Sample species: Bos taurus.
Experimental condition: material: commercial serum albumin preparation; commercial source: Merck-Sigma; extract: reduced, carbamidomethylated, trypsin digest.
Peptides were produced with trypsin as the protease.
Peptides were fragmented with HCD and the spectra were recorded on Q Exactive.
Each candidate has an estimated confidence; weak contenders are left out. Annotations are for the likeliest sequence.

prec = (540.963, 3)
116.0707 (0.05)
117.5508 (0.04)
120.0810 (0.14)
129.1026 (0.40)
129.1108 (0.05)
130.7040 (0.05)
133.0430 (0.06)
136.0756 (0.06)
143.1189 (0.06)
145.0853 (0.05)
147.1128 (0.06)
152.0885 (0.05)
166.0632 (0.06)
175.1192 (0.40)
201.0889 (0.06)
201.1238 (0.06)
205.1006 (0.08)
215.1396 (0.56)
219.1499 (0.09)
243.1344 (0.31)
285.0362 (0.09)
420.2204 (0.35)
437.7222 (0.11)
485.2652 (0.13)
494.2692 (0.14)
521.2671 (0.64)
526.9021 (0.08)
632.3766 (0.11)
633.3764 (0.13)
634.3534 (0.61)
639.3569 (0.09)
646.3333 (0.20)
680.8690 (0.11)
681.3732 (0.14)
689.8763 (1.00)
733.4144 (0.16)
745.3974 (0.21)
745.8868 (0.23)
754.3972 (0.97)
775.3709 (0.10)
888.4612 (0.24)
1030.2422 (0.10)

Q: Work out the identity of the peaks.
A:
689.88: y12^2+
754.40: y13^2+
521.27: y5
634.35: y6
215.14: a2
175.12: y1
420.22: y4
243.13: b2
888.46: b7
745.89: y13-NH3^2+
745.40: y13-H2O^2+
733.41: y7
681.37: y12-H2O^2+ iso1
494.27: b8^2+
485.27: b8-H2O^2+
680.87: y12-H2O^2+
639.36: y11^2+

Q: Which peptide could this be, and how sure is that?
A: IETMREKVLTSSAR (confident)

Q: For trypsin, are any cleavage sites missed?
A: It contains 2, located after R5 and K7.